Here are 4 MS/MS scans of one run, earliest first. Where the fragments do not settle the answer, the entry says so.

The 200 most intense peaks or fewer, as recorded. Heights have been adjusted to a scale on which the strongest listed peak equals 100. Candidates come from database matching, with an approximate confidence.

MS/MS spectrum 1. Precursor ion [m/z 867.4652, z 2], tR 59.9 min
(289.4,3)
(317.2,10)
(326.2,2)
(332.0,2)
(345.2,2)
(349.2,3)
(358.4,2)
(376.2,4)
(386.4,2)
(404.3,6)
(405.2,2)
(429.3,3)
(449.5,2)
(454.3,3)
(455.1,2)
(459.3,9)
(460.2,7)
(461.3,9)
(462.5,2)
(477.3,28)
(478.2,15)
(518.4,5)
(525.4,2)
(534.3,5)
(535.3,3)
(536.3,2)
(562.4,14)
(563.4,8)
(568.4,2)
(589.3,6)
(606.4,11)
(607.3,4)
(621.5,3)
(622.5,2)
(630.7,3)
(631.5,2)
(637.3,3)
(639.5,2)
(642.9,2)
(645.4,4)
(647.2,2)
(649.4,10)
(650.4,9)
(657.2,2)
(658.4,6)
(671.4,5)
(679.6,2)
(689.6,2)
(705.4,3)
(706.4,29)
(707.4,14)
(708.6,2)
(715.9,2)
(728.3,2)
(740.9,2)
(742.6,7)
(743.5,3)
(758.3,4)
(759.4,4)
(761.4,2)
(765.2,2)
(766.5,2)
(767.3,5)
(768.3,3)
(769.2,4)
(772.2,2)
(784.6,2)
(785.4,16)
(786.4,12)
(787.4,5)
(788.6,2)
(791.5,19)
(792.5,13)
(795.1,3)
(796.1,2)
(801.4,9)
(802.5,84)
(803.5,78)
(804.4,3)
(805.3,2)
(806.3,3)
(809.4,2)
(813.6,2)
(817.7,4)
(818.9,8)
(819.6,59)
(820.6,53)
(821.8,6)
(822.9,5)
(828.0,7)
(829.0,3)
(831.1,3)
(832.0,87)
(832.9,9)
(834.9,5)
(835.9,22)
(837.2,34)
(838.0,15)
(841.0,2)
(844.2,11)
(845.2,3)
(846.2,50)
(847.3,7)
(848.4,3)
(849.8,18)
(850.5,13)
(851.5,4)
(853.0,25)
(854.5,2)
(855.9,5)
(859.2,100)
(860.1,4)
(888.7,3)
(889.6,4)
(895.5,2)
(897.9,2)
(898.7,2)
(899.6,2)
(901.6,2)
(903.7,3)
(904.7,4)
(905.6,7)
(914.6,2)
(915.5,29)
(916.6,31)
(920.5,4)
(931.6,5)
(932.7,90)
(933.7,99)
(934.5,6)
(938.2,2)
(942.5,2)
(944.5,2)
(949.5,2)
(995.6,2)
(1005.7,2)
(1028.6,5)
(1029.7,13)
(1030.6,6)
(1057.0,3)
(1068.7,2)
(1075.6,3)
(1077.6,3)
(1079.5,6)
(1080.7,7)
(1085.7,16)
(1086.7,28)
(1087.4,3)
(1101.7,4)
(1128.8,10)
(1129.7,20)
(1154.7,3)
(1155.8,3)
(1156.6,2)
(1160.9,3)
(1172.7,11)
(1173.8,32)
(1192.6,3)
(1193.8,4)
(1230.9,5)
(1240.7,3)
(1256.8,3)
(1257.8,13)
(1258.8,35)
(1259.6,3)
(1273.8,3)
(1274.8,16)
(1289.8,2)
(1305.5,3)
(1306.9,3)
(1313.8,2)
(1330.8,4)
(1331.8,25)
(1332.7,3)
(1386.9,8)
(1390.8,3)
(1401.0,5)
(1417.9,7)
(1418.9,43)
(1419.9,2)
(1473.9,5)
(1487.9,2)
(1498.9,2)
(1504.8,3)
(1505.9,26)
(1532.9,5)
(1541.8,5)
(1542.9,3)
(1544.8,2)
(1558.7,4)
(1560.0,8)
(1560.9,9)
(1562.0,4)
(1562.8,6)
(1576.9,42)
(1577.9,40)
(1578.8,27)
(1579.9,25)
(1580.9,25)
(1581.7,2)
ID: (tmt)-SSGTSGLLPVEQSSR
Conf.: secure
Other candidates: none found
Mods: a TMT 6/10/11-plex tag on the N-terminus; Mass error: +0.0 ppm
Ion assignments: 317.2 b1 | 349.2 y3 | 386.4 b2-18 | 404.3 b2 | 459.3 y4-18 | 461.3 b3 | 462.5 b3 iso1 | 477.3 y4 | 562.4 b4 | 589.3 y5-17 | 606.4 y5 | 607.3 y5 iso1 | 621.5 a5 | 649.4 b5 | 705.4 y6 | 706.4 b6 | 707.4 b6 iso1 | 785.4 y7-17 | 791.5 a7 | 801.4 b7-18 | 802.5 y7 | 819.6 b7 | 914.6 b8-18 | 915.5 y8 | 932.7 b8 | 1028.6 y9 | 1029.7 b9 | 1030.6 b9 iso1 | 1085.7 y10 | 1128.8 b10 | 1172.7 y11 | 1257.8 b11 | 1273.8 y12 | 1330.8 y13 | 1541.8 b14-18 | 1560.0 b14 | 1560.9 b14 iso1

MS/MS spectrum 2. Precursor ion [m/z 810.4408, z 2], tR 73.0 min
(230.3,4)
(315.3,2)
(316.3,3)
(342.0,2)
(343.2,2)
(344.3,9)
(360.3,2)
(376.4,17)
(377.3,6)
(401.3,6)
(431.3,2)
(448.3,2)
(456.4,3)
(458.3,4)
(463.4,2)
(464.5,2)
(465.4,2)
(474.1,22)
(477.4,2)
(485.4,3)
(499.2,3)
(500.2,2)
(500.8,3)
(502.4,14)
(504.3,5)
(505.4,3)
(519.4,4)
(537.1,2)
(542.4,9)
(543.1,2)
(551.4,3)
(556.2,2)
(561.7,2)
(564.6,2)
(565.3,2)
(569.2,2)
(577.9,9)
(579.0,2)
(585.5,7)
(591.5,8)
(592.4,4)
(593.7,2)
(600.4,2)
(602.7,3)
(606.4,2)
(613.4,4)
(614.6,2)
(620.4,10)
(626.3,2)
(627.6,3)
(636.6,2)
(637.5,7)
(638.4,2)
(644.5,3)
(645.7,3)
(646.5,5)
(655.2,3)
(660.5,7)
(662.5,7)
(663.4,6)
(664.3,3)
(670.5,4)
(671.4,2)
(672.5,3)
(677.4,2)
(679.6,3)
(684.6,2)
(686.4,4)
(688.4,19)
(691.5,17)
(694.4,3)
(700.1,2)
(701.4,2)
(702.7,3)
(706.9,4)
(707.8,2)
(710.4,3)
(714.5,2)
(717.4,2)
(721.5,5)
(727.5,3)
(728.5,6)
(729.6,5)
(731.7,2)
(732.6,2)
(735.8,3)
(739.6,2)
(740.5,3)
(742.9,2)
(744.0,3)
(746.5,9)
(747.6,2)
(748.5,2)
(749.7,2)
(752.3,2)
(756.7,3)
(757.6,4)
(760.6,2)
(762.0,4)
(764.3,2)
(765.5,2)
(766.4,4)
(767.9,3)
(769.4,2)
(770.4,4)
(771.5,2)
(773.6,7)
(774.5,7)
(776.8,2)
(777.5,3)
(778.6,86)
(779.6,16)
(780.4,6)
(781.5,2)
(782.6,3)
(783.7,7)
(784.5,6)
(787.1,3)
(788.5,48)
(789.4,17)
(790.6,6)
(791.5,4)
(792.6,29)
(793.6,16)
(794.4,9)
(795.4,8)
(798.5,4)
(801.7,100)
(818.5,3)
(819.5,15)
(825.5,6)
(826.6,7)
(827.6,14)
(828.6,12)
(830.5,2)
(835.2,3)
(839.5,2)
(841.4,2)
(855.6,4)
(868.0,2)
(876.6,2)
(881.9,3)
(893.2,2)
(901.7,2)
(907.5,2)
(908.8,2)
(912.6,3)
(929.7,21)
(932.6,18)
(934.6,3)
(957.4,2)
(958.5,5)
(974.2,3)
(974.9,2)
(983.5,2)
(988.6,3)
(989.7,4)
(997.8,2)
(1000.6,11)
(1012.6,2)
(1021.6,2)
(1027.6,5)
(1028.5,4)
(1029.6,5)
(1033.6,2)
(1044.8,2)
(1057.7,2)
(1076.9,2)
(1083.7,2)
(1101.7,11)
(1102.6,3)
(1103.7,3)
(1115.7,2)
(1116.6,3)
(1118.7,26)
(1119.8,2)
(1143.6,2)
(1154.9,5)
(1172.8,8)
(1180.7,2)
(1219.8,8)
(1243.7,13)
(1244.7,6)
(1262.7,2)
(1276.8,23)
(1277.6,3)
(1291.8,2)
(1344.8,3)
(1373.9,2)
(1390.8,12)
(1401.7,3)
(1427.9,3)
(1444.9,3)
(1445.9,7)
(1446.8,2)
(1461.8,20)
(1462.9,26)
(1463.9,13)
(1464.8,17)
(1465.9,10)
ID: (tmt)-NGTWLQATAATTR
Conf.: secure
Other candidates: none found
Mods: a TMT 6/10/11-plex tag on the N-terminus; Mass error: +2.5 ppm
Ion assignments: 316.3 a1 | 344.3 b1 | 360.3 y3-17 | 377.3 y3 | 401.3 b2 | 485.4 b3-17 | 502.4 b3 | 519.4 y5 | 620.4 y6 | 660.5 a4 | 670.5 b4-18 | 688.4 b4 | 691.5 y7 | 773.6 a5 | 801.7 precursor-18^2+ | 819.5 y8 | 912.6 b6-17 | 929.7 b6 | 932.6 y9 | 1000.6 b7 | 1083.7 b8-18 | 1101.7 b8 | 1102.6 b8 iso1 | 1118.7 y10 | 1119.8 y10 iso1 | 1172.8 b9 | 1219.8 y11 | 1243.7 b10 | 1244.7 b10 iso1 | 1276.8 y12 | 1277.6 y12 iso1 | 1344.8 b11 | 1427.9 b12-18 | 1445.9 b12 | 1446.8 b12 iso1

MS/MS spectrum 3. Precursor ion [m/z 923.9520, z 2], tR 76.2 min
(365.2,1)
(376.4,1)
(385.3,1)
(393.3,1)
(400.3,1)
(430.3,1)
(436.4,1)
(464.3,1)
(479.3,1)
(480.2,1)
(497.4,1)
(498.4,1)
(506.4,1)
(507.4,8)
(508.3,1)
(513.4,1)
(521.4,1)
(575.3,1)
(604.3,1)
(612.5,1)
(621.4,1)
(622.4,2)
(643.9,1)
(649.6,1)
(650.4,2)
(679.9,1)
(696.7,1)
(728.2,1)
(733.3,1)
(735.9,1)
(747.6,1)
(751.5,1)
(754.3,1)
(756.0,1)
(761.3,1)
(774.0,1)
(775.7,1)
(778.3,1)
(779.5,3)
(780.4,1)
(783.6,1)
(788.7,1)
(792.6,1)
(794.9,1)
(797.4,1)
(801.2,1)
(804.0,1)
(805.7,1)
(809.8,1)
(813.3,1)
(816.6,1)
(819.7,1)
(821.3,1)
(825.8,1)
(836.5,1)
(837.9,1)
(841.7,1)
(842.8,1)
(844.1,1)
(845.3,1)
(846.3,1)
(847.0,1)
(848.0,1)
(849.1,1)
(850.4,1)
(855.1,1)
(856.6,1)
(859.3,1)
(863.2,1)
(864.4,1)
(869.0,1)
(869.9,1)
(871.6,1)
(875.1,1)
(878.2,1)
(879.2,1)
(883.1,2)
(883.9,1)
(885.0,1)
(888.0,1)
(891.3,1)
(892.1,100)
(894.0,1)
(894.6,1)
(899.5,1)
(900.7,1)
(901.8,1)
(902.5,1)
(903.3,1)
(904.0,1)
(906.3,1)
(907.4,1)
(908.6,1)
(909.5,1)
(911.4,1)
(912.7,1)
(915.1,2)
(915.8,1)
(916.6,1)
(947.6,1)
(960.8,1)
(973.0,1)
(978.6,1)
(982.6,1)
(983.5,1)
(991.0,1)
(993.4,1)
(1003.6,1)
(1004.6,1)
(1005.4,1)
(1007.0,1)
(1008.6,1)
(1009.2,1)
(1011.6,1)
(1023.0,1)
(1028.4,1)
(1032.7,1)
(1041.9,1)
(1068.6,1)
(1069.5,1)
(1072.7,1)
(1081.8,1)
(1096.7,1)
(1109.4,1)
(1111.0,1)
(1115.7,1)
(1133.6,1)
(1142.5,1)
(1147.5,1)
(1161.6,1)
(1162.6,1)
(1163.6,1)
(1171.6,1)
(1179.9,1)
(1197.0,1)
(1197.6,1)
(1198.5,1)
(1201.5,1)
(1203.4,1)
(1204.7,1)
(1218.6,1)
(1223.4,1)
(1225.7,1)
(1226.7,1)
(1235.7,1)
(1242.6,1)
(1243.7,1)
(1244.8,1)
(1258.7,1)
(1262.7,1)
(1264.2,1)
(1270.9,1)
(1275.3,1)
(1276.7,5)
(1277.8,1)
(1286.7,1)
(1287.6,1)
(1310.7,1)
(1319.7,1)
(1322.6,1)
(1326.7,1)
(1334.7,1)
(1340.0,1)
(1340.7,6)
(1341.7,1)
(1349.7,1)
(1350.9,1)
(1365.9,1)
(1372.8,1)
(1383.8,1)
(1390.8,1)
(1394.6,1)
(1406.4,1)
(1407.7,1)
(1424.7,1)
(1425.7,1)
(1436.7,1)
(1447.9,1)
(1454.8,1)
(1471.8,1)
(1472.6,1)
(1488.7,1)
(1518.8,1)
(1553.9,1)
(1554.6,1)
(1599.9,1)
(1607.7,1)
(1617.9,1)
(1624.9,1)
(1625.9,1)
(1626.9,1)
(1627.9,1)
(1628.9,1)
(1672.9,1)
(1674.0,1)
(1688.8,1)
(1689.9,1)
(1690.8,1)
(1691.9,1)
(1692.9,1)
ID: (tmt)-YAGEEGM(ox)IEDMK(tmt)
Conf.: secure
Other candidates: none found
Mods: a TMT 6/10/11-plex tag on the N-terminus, oxidation on M7 and a TMT 6/10/11-plex tag on K12; Mass error: +0.0 ppm
Ion assignments: 507.4 y2 | 508.3 y2 iso1 | 650.4 b4 | 779.5 b5 | 780.4 b5 iso1 | 915.1 precursor-18^2+ | 1340.7 b10 | 1341.7 b10 iso1

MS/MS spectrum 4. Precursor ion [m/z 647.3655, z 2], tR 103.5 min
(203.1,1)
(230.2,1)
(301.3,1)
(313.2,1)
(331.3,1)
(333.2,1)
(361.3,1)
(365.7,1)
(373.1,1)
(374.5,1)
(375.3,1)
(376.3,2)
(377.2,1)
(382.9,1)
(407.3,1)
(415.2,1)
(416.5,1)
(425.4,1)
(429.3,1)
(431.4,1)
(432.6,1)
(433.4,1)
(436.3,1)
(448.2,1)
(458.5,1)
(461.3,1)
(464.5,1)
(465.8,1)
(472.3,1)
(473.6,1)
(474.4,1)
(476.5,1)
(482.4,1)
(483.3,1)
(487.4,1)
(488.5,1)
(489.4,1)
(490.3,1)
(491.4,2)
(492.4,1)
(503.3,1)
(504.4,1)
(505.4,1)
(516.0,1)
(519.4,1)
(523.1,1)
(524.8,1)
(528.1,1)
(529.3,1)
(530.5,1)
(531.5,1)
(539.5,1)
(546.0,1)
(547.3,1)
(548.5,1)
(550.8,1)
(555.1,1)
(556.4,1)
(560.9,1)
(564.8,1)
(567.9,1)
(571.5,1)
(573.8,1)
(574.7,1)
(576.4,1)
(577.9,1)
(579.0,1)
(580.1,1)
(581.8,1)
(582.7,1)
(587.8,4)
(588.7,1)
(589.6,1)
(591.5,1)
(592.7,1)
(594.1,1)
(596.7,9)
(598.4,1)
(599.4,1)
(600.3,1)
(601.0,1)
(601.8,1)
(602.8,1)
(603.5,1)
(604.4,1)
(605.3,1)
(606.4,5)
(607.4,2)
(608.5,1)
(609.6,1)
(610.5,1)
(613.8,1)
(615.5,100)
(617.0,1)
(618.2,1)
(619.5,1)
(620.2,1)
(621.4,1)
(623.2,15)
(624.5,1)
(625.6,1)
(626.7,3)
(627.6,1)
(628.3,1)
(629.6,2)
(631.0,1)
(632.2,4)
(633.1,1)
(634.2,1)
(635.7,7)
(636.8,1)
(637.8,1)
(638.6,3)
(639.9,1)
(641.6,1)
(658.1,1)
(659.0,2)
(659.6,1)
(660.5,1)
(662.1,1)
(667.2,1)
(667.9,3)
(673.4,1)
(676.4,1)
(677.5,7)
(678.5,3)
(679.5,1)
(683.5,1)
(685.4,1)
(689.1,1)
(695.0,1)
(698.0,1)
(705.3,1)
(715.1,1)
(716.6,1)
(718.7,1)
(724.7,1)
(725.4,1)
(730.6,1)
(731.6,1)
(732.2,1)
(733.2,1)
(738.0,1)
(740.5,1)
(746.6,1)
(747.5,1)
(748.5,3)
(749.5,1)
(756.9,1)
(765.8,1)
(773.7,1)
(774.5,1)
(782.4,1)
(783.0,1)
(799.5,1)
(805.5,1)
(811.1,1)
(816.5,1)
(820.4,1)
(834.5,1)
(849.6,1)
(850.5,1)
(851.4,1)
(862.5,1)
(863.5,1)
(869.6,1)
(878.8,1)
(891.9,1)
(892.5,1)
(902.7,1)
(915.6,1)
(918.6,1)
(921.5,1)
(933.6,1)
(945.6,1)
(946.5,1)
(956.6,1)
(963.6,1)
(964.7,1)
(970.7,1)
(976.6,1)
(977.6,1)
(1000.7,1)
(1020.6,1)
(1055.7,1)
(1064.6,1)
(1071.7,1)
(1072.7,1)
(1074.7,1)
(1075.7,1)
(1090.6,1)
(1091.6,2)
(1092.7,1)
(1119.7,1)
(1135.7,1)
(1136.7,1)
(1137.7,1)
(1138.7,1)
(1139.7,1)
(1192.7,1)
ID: (tmt)-MSVLNM(ox)VVR
Conf.: favoured
Other candidates: (tmt)-M(ox)SVLNMVVR (outside chance)
The peaks do not settle the modification site.
Ion assignments under the best match: 638.6 precursor-18^2+ | 1091.6 a8

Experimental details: Taxon: Homo sapiens. Experimental condition: run type: fraction series; strain: Jurkat; material: cells; health: T-cell acute lymphoblastic leukemia cell line; time: 4 hours; tmt channels: vehicle (DMSO) x3, ALV1 1 µM, ALV2 1 µM; fraction: 18. Enzyme: trypsin. Acquired on Orbitrap Fusion Lumos with CID. MS2 resolution: low (0.5 m/z tolerance).